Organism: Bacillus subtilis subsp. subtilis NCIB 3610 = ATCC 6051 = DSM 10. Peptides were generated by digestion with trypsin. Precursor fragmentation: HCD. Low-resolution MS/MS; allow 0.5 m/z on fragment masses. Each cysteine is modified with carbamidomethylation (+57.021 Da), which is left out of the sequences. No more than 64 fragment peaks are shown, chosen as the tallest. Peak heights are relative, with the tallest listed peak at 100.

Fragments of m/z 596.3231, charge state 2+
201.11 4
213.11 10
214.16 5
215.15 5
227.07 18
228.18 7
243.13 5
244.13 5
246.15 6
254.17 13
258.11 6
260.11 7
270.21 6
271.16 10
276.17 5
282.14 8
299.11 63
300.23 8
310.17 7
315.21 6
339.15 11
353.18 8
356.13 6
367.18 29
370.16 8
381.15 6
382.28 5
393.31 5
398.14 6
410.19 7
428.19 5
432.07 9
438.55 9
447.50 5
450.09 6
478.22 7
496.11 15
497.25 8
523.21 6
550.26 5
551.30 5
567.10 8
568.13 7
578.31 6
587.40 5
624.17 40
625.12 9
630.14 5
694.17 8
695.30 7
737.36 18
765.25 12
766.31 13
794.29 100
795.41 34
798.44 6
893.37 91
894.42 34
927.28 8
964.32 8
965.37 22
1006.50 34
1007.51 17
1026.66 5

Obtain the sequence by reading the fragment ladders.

The uncharged mass of the precursor at m/z 596.3231 (2+) is 1190.632 Da.

y series, C-terminal end first, starting from the mass of water plus a proton (19.018):
y2 310.17: +291.15 = a gap, perhaps C(+57.02) + M, or K/Q + Y
y3 367.18: +57.01 = G
y4 496.11: +128.93 = E
y5 567.10: +70.99 = A
y6 624.17: +57.07 = G
y7 737.36: +113.19 = L/I
y8 794.29: +56.93 = G
y9 893.37: +99.08 = V
y10 1006.50: +113.13 = L/I
The last y ion falls 185.14 short of MH+, which corresponds to a gap, perhaps A + N, or G + K/Q

b series, read from the N-terminus, beginning at a proton (1.007):
b? 299.11: +298.10 = an open gap
b? 398.14: +99.03 = V

Putting the steps together: <gap 185.14>LVGLGAEG<gap 291.15>. This is not a full sequence. Read L as L or I.

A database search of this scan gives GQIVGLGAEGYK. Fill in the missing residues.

The gap of 185.14 is GQ, calculated 185.080.
The gap of 291.15 is YK, calculated 291.158.
Whole peptide: calculated 1190.630 Da, measured 1190.632.

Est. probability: 0.99
Interpreted peaks: 271.16: a3, 282.14: b3-NH3, 299.11: b3, 310.17: y2, 367.18: y3, 370.16: a4, 381.15: b4-NH3, 398.14: b4, 478.22: y4-H2O, 496.11: y4, 550.26: b6-H2O, 551.30: b6-NH3, 567.10: y5, 587.40: p-H2O^2, 624.17: y6, 625.12: y6 13C, 737.36: y7, 794.29: y8, 795.41: y8 13C, 893.37: y9, 894.42: y9 13C, 1006.50: y10, 1007.51: y10 13C